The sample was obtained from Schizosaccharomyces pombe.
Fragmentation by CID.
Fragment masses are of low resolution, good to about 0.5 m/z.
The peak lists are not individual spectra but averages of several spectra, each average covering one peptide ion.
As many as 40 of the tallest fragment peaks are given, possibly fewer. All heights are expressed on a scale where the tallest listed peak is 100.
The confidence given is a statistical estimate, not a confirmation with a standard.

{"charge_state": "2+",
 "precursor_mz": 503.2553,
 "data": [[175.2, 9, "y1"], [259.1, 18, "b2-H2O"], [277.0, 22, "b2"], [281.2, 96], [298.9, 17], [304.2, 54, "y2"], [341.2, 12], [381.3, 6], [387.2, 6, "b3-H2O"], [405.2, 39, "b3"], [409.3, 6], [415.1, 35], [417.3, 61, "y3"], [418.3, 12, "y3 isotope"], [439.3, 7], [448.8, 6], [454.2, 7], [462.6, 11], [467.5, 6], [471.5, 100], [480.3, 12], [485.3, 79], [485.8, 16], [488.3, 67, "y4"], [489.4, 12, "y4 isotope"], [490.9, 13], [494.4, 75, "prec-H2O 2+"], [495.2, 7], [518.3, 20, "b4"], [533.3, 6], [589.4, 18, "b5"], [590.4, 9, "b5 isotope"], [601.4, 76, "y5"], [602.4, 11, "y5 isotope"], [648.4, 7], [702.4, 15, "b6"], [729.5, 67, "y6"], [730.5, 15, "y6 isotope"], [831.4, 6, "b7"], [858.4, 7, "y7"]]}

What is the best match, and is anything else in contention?
1) M[Oxidation]EQLAIER, 99%